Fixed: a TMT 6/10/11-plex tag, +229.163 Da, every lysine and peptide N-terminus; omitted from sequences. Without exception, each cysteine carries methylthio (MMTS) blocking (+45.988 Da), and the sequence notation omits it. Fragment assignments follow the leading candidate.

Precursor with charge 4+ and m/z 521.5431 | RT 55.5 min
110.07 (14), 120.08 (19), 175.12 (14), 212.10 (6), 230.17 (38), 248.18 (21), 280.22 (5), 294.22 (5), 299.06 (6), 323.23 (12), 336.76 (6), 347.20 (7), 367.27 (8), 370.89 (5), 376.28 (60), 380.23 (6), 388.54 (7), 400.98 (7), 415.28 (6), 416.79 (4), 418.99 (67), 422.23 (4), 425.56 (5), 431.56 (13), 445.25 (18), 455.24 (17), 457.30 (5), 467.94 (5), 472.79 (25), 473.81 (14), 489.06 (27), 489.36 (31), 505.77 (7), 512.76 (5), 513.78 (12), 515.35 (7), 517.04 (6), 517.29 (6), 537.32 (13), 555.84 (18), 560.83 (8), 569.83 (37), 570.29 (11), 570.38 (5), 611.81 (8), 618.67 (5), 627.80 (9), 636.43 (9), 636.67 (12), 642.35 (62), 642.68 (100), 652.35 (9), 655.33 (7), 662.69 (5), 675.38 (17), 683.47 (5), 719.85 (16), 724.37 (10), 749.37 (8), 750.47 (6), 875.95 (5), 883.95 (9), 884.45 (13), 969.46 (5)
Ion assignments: y1 (175.12), y3++ (323.23), y6++ (505.77), y7++ (570.29), y8++ (627.80), b1++ (294.22), b3++ (415.28), b4++ (472.79), b5++ (537.32), b6++ (611.81), b7++ (655.33), b8++ (719.85), y2-NH3 (515.35), prec-H2O++++ (517.04), prec-NH3++++ (517.29), intact tag (230.17)
Candidate: KLEDECSELKR
Estimated confidence: 99%
Alternative assignments: none
Modified residues: only the fixed ones
Formula: C80[13C]12H158N19[15N]3O27S2
Calculated mass: 2082.1422 Da
Mass error: +0.5 ppm
Intensity explained: 20%
From protein: Myosin-7 (Myh7, Q91Z83)
Protein positions: 942-952
Residues whose order the peaks leave open: L2-E3, L9-K10

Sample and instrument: The biological source of the sample is Mus musculus. Proteins were digested with trypsin. Acquisition instrument: Orbitrap Fusion Lumos.